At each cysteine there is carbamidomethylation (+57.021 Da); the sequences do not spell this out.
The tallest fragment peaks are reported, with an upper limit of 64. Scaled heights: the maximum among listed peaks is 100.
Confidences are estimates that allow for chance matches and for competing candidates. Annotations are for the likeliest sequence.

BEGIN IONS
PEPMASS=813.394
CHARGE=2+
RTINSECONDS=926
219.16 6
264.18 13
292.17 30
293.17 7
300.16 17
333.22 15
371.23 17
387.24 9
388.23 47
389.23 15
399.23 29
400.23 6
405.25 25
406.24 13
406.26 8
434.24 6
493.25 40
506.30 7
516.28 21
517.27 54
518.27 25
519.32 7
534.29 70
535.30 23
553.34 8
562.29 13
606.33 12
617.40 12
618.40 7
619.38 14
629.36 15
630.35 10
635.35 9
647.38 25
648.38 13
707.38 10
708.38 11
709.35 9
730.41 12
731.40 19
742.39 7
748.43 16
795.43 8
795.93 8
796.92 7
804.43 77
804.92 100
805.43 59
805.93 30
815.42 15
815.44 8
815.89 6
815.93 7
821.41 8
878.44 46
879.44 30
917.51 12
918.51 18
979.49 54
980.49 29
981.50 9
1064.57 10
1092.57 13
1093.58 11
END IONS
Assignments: y3+ +GEK (333.22) | y4+ +C (493.25) | y5+ +I (606.33) | y6+ +T (707.38) | y7+ +N (821.41) | y8+ +G (878.44) | y9+ +T (979.49) | y10+ +I (1092.57) | b2+ +QY (292.17) | b3+ +L (405.25) | b4+ +E (534.29) | b5+ +I (647.38) | b6+ +T (748.43) | b3-H2O+ (387.24) | b3-NH3+ (388.23) | b4-H2O+ (516.28) | b4-NH3+ (517.27) | b5-H2O+ (629.36) | b6-H2O+ (730.41) | b6-NH3+ (731.40) | a2+ (264.18) | a4+ (506.30) | a5+ (619.38) | p-H2O++ (804.43) | b3-NH3+ isotope (389.23) | b4-NH3+ isotope (518.27) | b4+ isotope (535.30) | b5+ isotope (648.38) | y8+ isotope (879.44) | y9+ isotope (980.49) | y10+ isotope (1093.58)
Proposed sequence: QYLEITGNTICGEK
Match probability: 0.99
Modifications: only the fixed ones | Elemental formula: C69H112N18O25S | Calculated monoisotopic mass: 1624.7767 Da | Explained intensity: 62% | Bonds covered: 10 of 13 | Protein's organism: Saccharomyces cerevisiae | Observed mass: 1624.773 Da

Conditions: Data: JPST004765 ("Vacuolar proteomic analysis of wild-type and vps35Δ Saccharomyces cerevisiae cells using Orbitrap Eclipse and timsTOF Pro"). The specimen is from Saccharomyces cerevisiae. Digestion enzyme: trypsin. Low-resolution MS/MS; allow 0.5 m/z on fragment masses.